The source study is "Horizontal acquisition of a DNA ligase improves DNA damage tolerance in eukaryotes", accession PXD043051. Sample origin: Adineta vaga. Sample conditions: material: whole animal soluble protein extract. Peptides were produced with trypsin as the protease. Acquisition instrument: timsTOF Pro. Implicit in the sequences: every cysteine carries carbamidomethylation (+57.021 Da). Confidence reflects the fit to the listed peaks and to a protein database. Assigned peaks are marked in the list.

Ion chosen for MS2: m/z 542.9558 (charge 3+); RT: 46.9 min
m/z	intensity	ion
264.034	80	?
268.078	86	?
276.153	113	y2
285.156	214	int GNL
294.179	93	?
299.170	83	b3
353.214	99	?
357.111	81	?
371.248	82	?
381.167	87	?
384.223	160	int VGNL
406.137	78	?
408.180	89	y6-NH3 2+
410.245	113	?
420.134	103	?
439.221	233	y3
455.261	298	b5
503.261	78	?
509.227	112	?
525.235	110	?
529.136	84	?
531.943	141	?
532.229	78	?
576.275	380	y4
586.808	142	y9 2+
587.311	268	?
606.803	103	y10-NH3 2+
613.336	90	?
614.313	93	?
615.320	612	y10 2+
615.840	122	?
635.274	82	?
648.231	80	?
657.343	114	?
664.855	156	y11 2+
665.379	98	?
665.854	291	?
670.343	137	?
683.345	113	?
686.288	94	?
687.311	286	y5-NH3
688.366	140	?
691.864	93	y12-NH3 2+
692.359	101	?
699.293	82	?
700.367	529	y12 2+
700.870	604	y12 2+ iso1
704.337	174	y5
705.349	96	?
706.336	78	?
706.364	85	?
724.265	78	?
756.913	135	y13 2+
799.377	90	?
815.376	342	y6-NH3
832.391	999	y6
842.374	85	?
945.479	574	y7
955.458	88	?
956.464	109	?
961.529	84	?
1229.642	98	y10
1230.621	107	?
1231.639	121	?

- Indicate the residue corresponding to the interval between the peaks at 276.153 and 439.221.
  That is a gap of 163.068, so it matches tyrosine (Y) (residue mass 163.063).

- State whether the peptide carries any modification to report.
  No, there is none to report.

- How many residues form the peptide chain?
  14 residues.

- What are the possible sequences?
  NLAVGNLLQQHYEK (0.99)